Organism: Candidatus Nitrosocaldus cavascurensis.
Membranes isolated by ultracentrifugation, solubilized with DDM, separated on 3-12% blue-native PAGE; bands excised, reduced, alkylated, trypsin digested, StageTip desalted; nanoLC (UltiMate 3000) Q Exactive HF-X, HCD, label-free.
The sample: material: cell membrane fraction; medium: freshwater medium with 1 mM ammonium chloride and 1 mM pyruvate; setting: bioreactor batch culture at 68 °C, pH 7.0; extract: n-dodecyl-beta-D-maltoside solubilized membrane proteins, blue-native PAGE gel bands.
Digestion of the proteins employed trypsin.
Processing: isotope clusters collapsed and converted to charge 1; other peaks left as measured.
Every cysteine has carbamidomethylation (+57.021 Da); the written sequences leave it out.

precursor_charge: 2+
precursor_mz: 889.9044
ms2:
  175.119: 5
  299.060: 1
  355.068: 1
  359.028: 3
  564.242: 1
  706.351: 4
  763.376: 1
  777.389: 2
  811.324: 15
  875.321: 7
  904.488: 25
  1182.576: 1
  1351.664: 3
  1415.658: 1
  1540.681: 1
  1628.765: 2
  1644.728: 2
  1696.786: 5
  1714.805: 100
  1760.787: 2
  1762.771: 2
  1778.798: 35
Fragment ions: y1 +R at 175.12, y7 at 904.49, y11 at 1415.66, b7 at 875.32, y4-17 at 564.24, y11-64 at 1351.66, b7-64 at 811.32, precursor at 1778.80
Top hit: FSEM(+15.99)LNDPLINYER, carrying a sodium ion in place of a proton (+21.982 Da) at an undetermined site
Reliability: 40%
Neutral mass: 1777.794 Da